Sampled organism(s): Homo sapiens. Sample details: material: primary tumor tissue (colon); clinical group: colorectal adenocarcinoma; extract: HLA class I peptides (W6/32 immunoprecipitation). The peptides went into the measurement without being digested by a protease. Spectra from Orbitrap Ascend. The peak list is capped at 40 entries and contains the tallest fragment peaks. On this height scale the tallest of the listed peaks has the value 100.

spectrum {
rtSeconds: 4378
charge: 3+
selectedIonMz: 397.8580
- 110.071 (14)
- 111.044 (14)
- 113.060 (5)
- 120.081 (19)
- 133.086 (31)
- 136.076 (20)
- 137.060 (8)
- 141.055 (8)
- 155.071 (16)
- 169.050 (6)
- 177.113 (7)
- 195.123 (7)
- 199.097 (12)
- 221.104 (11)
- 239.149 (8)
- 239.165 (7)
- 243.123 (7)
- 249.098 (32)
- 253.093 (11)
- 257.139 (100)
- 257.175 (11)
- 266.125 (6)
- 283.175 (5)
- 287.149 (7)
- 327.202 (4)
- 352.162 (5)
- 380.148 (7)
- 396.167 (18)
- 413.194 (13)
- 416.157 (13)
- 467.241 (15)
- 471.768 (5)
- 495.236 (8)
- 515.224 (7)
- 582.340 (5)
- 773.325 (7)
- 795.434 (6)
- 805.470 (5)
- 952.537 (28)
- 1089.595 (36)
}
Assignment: QHFVYDHVF - high, 90%
Elemental formula: C58H74N14O14
Precursor error: +1.1 ppm
Matched intensity: 29%
Cleavages seen: 2 of 8
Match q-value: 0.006
Protein match: Cerebellar degeneration-related protein 2 (CDR2, Q01850)
Residues: 169-177
Organism: Homo sapiens
Stretches of unproven order: Q1-H2, V4-F9
Peak identities: [(110.071, "imm. H"), (120.081, "imm. F"), (136.076, "imm. Y"), (249.098, "b2-NH3"), (266.125, "b2"), (352.162, "internal-DHV"), (396.167, "b3-NH3"), (413.194, "b3"), (416.157, "internal-YDH"), (495.236, "b4-NH3"), (515.224, "internal-VYDH"), (773.325, "b6-NH3")]